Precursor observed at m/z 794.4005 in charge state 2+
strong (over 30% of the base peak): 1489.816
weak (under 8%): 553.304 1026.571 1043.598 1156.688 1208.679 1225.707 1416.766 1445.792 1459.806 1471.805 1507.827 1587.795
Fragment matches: y5 553.304 | y10 1043.598 | y11 1156.688 | y10-17 1026.571 | y12-98 1225.707 | parent 1587.795
Top hit: TYS(ph)LGSALR(+6)PSTSR(+6) (uncertain, 55%); or T(ph)YSLGSALR(+6)PSTSR(+6) (outside chance, 20%); or TY(ph)SLGSALR(+6)PSTSR(+6) (outside chance, 15%)
The peaks do not settle the modification site.
Protein: Vimentin (VIM, P08670) | Organism: Homo sapiens

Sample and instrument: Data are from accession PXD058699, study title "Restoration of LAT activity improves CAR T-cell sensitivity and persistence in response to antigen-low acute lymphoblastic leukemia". Source organism: Homo sapiens. Proteins were cut into peptides with trypsin. Instrument used: Q Exactive HF-X. Multiply charged fragments may be listed at their singly charged m/z, since the data were charge-deconvoluted.